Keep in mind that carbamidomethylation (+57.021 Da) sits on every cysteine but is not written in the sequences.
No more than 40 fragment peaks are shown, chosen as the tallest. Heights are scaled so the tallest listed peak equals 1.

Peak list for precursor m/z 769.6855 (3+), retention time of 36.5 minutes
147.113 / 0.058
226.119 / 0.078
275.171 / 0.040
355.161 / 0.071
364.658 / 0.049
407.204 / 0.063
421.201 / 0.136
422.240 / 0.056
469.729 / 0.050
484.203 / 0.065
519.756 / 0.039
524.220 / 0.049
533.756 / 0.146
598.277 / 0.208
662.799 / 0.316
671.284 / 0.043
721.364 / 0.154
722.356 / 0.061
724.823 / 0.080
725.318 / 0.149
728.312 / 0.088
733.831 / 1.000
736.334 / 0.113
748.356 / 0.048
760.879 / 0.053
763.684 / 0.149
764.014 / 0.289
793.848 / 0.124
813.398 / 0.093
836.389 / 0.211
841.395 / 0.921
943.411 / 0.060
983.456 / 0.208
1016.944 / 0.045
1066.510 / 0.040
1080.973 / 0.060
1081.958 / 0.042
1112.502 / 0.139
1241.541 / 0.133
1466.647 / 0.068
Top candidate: DRHDFGLPQEEFDGNQFQK (99%)
PTMs: none; Precursor mass error: -0.2 ppm; Backbone bonds with an ion: 13 of 18
Fragment annotation:
147.113 / 0.058 = y1
226.119 / 0.078 = int PQ
275.171 / 0.040 = y2
355.161 / 0.071 = int PQE
364.658 / 0.049 = b6²⁺
407.204 / 0.063 = ?
421.201 / 0.136 = b7²⁺
422.240 / 0.056 = y3
469.729 / 0.050 = b8²⁺
484.203 / 0.065 = int PQEE
519.756 / 0.039 = ?
524.220 / 0.049 = b4
533.756 / 0.146 = b9²⁺
598.277 / 0.208 = b10²⁺
662.799 / 0.316 = b11²⁺
671.284 / 0.043 = b5
721.364 / 0.154 = y6
722.356 / 0.061 = ?
724.823 / 0.080 = y12-H2O²⁺
725.318 / 0.149 = y12-NH3²⁺
728.312 / 0.088 = b6
733.831 / 1.000 = y12²⁺
736.334 / 0.113 = b12²⁺
748.356 / 0.048 = ?
760.879 / 0.053 = ?
763.684 / 0.149 = p-H2O³⁺
764.014 / 0.289 = p-NH3³⁺
793.848 / 0.124 = b13²⁺
813.398 / 0.093 = a7
836.389 / 0.211 = y7
841.395 / 0.921 = b7
943.411 / 0.060 = b16²⁺
983.456 / 0.208 = y8
1016.944 / 0.045 = b17²⁺
1066.510 / 0.040 = b9
1080.973 / 0.060 = b18²⁺
1081.958 / 0.042 = ?
1112.502 / 0.139 = y9
1241.541 / 0.133 = y10
1466.647 / 0.068 = y12

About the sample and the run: Sample details: run type: standard. Spectra were acquired by HCD fragmentation. These are synthetic peptides, not a digest.